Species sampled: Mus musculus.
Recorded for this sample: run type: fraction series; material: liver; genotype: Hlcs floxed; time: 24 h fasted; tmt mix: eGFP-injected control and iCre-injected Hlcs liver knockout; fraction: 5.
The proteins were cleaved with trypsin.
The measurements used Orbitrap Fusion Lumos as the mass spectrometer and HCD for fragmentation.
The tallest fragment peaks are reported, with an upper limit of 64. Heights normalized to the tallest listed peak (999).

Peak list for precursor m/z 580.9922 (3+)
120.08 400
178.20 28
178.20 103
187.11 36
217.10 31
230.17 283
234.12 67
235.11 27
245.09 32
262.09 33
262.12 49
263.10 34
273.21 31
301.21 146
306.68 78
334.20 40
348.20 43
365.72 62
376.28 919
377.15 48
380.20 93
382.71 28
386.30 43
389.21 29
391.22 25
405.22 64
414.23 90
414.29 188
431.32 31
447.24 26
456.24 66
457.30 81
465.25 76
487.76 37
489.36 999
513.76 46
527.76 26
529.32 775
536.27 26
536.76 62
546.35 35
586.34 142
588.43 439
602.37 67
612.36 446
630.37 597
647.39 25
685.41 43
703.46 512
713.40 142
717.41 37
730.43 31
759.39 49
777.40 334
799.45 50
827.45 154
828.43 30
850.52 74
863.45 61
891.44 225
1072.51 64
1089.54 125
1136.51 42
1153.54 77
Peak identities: 489.36 (y2), 376.28 (y1), 529.32 (b3), 630.37 (b4), 703.46 (y4), 612.36 (b4-H2O), 588.43 (y3), 120.08 (Imm-F), 777.40 (b5), 230.17 (intact tag), 891.44 (b6), 414.29 (b2), 827.45 (b6-CH4SO), 301.21 (b1), 713.40 (b5-CH4SO), 1089.54 (b8-CH4SO), 1153.54 (b8), 850.52 (y5), 234.12 (int(NF-CO)), 602.37 (a4), 863.45 (a6), 262.12 (int(NF)), 759.39 (b5-H2O), 377.15 (int(NFD)), 386.30 (a2), 1136.51 (b8-NH3), 263.10 (int(FD)), 262.09 (int(M(ox)N)), 273.21 (a1), 235.11 (int(FD-CO))
First choice: (tmt)-ALDTM(ox)NFDVIK(tmt)
Assignment confidence: 0.99
Modified residues: a TMT 6/10/11-plex tag on the N-terminus, oxidation on M5 and a TMT 6/10/11-plex tag on K11 | Bonds covered: 10 of 10 | Measured neutral mass: 1739.955 Da | Order not shown by the fragments: none